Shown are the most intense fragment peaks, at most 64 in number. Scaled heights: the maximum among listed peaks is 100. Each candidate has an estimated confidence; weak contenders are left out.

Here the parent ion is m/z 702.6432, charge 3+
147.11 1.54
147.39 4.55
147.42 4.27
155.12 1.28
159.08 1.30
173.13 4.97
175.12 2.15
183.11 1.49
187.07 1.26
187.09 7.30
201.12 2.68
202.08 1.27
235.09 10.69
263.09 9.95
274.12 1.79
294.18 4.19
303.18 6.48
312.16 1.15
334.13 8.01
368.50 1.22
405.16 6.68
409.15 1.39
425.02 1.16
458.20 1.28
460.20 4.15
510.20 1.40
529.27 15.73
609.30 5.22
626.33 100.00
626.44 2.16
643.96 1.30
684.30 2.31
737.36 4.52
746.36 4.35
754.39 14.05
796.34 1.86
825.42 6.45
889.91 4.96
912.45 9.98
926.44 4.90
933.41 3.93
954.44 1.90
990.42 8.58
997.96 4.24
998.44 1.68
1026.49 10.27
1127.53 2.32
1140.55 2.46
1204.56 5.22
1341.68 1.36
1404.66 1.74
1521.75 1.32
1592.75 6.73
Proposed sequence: MMAAMSNNQTNSAQPPEQR
Probability correct: 99%
Not ruled out: none
Modifications: none | Calculated monoisotopic mass: 2104.9088 Da | Mass error: -0.5 ppm | Intensity explained: 67% | Cleavages seen: 12 of 18 | Protein match: Ubiquilin-4 (LOC113503585, A0A7E5WL69) | Organism: Trichoplusia ni | Neutral mass: 2104.908 Da | Stretches of unproven order: M5-Q9, P16-E17
Peaks accounted for:
internal SA	159.08
y1	175.12
internal SN	202.08
a2	235.09
b2	263.09
internal MAA	274.12
y2	303.18
b3	334.13
b4	405.16
y4	529.27
y5-NH3	609.30
y5	626.33
y6-NH3	737.36
y6	754.39
y7	825.42
y8	912.45
y9	1026.49
y10	1127.53

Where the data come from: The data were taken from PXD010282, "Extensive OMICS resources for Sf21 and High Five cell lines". The study's record names Spodoptera frugiperda and Trichoplusia ni. Recorded for this sample: strain: High Five; material: cells; extract: tryptic peptides, high pH reversed-phase prefractionated; method: MaxQuant Andromeda peak list, HCD FTMS. The proteins were cleaved with trypsin. Fragment peaks have been charge-reduced to 1+ wherever their charge could be determined.